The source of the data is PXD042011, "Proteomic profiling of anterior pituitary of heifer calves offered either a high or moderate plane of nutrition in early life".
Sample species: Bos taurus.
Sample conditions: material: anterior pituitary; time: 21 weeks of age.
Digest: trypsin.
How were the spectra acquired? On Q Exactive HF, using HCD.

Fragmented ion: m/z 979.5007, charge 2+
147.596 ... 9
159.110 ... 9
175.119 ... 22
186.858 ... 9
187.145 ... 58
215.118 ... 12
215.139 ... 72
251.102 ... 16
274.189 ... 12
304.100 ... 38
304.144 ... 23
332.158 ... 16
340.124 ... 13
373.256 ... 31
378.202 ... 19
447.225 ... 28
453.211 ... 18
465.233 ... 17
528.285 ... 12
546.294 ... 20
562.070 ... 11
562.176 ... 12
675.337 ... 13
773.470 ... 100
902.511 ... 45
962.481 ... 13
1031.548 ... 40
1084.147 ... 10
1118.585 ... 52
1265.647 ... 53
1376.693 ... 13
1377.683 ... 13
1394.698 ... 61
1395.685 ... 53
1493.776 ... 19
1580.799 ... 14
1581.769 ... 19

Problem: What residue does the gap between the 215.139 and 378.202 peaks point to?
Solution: The gap equals 163.063 and corresponds to tyrosine (Y), which has a residue mass of 163.063.

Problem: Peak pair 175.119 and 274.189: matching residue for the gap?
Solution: The gap amounts to 99.070; the matching residue is valine (V) at residue mass 99.068.

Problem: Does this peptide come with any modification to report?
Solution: Nope.

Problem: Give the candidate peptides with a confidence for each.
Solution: TLYSVEFSEEPFGVVVR
Match probability: 0.99
Other candidates: none

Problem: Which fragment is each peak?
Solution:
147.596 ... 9 n/a
159.110 ... 9 n/a
175.119 ... 22 y1
186.858 ... 9 n/a
187.145 ... 58 a2
215.118 ... 12 n/a
215.139 ... 72 b2
251.102 ... 16 int. YS
274.189 ... 12 y2
304.100 ... 38 n/a
304.144 ... 23 n/a
332.158 ... 16 n/a
340.124 ... 13 n/a
373.256 ... 31 y3
378.202 ... 19 b3
447.225 ... 28 b4-H2O
453.211 ... 18 n/a
465.233 ... 17 b4
528.285 ... 12 n/a
546.294 ... 20 b5-H2O
562.070 ... 11 n/a
562.176 ... 12 n/a
675.337 ... 13 b6-H2O
773.470 ... 100 y7
902.511 ... 45 y8
962.481 ... 13 n/a
1031.548 ... 40 y9
1084.147 ... 10 n/a
1118.585 ... 52 y10
1265.647 ... 53 y11
1376.693 ... 13 y12-H2O
1377.683 ... 13 y12-NH3
1394.698 ... 61 y12
1395.685 ... 53 n/a
1493.776 ... 19 y13
1580.799 ... 14 y14
1581.769 ... 19 n/a

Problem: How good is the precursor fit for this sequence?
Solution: Referenced to the computed m/z of 979.4989, the error is +1.8 ppm.

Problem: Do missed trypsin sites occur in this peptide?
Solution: Count: 0.

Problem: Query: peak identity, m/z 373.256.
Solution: That's y3 at m/z 373.256, in other words the last 3 residues (VVR), charge 1+.

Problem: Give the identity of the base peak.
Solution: The ion at m/z 773.470 is y7, corresponding to the last 7 residues (PFGVVVR), charge 1+.